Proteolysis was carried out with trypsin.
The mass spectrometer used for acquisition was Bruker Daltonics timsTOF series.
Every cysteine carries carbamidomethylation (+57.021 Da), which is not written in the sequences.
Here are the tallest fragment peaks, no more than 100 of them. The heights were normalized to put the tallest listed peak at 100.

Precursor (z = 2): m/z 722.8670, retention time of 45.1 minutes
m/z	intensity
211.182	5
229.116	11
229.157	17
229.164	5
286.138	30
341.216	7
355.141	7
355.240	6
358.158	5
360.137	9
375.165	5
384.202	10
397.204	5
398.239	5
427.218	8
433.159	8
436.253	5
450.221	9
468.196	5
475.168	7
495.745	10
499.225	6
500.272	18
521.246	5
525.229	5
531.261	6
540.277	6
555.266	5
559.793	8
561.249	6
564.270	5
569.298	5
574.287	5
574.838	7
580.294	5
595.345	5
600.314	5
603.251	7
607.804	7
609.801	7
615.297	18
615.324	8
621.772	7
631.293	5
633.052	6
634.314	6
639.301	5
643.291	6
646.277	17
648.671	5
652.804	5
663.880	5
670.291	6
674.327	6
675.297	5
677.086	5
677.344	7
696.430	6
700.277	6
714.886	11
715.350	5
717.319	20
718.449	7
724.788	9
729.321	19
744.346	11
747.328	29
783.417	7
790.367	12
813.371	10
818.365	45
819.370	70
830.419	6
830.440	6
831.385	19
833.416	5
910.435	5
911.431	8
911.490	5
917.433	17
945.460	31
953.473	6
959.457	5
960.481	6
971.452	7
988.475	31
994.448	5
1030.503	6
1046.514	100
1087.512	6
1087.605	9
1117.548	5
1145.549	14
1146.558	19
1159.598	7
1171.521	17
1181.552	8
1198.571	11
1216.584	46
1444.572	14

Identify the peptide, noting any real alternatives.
{"DLGLTDESKWAPL": 0.99}

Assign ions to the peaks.
* 229.157 = y2
* 830.440 = y7
* 945.460 = y8
* 1046.514 = y9
* 1159.598 = y10
* 580.294 = y10^2
* 229.116 = b2
* 286.138 = b3
* 500.272 = b5
* 615.297 = b6
* 744.346 = b7
* 831.385 = b8
* 959.457 = b9
* 1145.549 = b10
* 1216.584 = b11
* 813.371 = b8-H2O
* 564.270 = b10-H2O^2
* 1198.571 = b11-H2O
* 1117.548 = a10
* 433.159 = internal TDES
* 1146.558 = b10+i

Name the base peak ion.
Assignment for m/z 1046.514: y9, i.e. the last 9 residues (TDESKWAPL), charge 1+.

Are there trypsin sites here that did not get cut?
The enzyme failed to cut after K9, giving a count of 1.

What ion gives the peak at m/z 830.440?
You are looking at y7 at m/z 830.440, which corresponds to the last 7 residues (ESKWAPL), charge 1+.

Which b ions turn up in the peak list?
b2, b3, b5, b6, b7, b8, b9, b10 and b11.